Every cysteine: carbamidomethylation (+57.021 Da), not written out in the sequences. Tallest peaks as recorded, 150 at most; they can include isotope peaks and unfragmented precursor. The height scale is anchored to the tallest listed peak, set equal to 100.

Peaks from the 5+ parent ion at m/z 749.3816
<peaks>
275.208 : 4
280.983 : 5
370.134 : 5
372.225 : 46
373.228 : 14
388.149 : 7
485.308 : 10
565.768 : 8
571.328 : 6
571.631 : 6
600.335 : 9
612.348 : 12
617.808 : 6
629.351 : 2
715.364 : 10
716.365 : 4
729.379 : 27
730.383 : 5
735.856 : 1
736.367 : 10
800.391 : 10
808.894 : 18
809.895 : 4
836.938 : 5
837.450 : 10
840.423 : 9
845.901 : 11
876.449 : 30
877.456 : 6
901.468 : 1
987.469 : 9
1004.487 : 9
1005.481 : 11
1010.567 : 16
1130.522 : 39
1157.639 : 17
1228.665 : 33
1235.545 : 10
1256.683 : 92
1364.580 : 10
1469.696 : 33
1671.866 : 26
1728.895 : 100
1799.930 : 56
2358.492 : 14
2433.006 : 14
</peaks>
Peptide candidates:
1. LDAGM(+15.99)RPGSTQPLEFLDVAGGTGDIAFGLLDHAEKK (0.90)
Elemental formula: C164H260N44O54S | Monoisotopic mass: 3741.8672 Da | Matched intensity: 48% | Bonds covered: 11 of 35 | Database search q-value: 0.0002 | Measured neutral mass: 3741.872 Da | Residues whose order the peaks leave open: L1-Q11, P12-E14, L16-V18, G21-I25, G28-D31, H32-E34
Annotated peaks: 275.208 (y2 +KK) | 612.348 (y5 +HAE) | 1010.567 (y9) | 1157.639 (y10 +F) | 1228.665 (y11 +A) | 1671.866 (y16) | 1728.895 (y17 +G) | 1799.930 (y18 +A) | 1130.522 (b11) | 565.768 (b11²⁺) | 1469.696 (b14 +PLE) | 808.894 (b15²⁺ +F) | 715.364 (internal PLEFLD) | 716.365 (internal PLEFLD isotope)

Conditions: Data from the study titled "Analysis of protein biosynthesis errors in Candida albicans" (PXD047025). Organism: Candida albicans. Recorded for this sample: strain: T0; genotype: wild type; material: cells; medium: YPD; time: exponential phase (OD 1.0-1.5). Proteolysis was carried out with trypsin. The measurements were made on Q Exactive.